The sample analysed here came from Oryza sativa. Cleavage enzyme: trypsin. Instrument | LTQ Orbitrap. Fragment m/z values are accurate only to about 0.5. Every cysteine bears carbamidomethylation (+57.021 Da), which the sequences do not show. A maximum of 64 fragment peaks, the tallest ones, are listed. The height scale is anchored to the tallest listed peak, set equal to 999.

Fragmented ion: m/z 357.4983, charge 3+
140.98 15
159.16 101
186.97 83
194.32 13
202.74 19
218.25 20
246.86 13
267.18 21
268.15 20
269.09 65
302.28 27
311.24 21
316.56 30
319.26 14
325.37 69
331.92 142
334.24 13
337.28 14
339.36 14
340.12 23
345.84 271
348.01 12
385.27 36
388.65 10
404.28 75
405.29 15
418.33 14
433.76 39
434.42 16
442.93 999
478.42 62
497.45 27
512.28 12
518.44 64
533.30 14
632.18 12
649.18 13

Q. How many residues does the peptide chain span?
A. Number of residues: 9.

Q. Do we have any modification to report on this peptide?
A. None.

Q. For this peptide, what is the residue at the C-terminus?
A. K (lysine).

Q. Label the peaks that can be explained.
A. [(404.28, "y3"), (267.18, "y4++"), (385.27, "y6++"), (442.93, "y7++"), (478.42, "y8++"), (186.97, "b2"), (302.28, "b3"), (433.76, "y7-H2O++"), (325.37, "b6-H2O++"), (159.16, "imm. W"), (405.29, "y3 isotope")]

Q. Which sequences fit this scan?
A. DADHVEWAK
Conf.: near certain, 99%